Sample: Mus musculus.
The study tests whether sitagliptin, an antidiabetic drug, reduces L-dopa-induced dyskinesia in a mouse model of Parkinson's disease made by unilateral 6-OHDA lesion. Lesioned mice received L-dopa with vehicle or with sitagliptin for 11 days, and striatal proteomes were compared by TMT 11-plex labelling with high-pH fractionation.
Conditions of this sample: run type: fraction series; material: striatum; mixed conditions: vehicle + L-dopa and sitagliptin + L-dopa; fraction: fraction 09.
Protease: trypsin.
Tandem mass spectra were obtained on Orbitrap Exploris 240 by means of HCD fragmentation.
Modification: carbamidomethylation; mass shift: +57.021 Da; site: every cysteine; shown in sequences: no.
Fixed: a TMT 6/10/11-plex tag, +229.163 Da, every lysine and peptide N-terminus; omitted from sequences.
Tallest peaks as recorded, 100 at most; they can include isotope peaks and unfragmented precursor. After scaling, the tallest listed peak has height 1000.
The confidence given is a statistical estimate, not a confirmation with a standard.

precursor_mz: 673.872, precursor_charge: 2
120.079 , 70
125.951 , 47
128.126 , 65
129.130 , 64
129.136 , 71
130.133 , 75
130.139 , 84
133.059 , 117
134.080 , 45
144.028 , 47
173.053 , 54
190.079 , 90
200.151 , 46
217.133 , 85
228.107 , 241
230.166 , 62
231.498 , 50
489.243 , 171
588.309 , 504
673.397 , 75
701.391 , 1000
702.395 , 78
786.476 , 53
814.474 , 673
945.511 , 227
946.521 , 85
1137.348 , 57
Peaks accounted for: 133.059 (y1), 190.079 (y2), 489.243 (b3), 588.309 (b4), 701.391 (b5), 814.474 (b6), 945.511 (b7), 173.053 (y2-NH3), 673.397 (a5), 786.476 (a6), 230.166 (cleaved tag), 128.126 (reporter), 129.130 (reporter), 129.136 (reporter), 130.133 (reporter), 130.139 (reporter), 702.395 (b5 13C), 946.521 (b7 13C)
Putative peptide: GSDVIIMLVGN (prob. 99%)
Theoretical neutral mass: 1345.7478 Da
Bond coverage: 7 of 10
Termini: one end was not made by the enzyme
Residues the ladder does not order: G1-D3, L8-V9